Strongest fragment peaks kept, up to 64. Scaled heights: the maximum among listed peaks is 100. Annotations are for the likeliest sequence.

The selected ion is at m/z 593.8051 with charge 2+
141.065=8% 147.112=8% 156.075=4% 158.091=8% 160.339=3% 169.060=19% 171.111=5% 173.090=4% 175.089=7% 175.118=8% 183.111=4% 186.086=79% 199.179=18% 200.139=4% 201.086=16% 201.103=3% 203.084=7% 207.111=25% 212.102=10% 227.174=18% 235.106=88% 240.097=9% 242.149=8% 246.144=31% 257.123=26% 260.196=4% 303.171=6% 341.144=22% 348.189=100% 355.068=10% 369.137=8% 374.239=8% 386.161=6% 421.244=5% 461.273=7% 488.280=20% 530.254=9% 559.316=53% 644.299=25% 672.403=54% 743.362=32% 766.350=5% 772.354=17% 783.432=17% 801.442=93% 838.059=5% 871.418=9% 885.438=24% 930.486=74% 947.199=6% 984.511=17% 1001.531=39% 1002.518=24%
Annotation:
| m/z | ion |
|---|---|
| 147.112 | y1+ +K |
| 260.196 | y2+ +L |
| 374.239 | y3+ +N |
| 488.280 | y4+ +N |
| 559.316 | y5+ +A |
| 672.403 | y6+ +L |
| 801.442 | y7+ +E |
| 930.486 | y8+ +E |
| 1001.531 | y9+ +A |
| 186.086 | b2+ +AN |
| 257.123 | b3+ +A |
| 386.161 | b4+ +E |
| 783.432 | y7-H2O+ |
| 169.060 | b2-NH3+ |
| 240.097 | b3-NH3+ |
| 369.137 | b4-NH3+ |
| 158.091 | a2+ |
| 173.090 | int(AE-CO) |
| 201.086 | int(AE) |
Call: ANAEELANNLK
Match confidence: secure
Could also be: nothing close
Chemical formula: C49H83N15O19 | Calculated monoisotopic mass: 1185.5990 Da | Precursor mass error: -2.8 ppm | Matched intensity: 49% | Protein match: ATP-dependent RNA helicase DDX42 (DDX42, Q86XP3) | Organism: Homo sapiens | Residues the ladder does not order: A1-N2

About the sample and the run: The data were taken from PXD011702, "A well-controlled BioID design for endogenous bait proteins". The sample analysed here came from Homo sapiens. The proteins had been digested by trypsin. Instrument for these spectra: Q Exactive. Fragments with a clear isotope pattern were recalculated as singly charged ions.